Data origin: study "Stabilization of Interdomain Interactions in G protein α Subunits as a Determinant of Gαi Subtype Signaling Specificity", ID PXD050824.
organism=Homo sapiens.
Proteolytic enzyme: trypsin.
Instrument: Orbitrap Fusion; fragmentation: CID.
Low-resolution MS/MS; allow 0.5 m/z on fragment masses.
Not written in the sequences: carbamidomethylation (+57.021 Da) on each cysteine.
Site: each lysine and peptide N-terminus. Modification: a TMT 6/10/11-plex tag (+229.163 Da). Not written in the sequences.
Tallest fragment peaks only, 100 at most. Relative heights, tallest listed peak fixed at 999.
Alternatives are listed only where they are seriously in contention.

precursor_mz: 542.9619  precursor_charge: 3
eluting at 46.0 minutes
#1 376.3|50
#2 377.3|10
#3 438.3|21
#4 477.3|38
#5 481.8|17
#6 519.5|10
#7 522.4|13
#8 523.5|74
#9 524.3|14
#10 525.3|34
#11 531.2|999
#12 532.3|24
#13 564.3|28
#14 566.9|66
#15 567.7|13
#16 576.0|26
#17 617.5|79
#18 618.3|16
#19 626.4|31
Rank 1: NASSSQASTSTK
How sure: 90%
Could also be: none in contention
Elemental formula: C60[13C]8H117N17[15N]2O26 | Matched intensity: 13% | Bonds covered: 4 of 11 | Protein match: Melanoma-associated antigen B2 (MAGEB2, O15479) | Position in protein: 93-104 | Taxon: Homo sapiens | Order not shown by the fragments: N1-A7, S8-T9
Peak assignments:
376.3: y1
377.3: y1 iso1
438.3: b7^2
477.3: y2
564.3: y3
576.0: b10^2
626.4: b11^2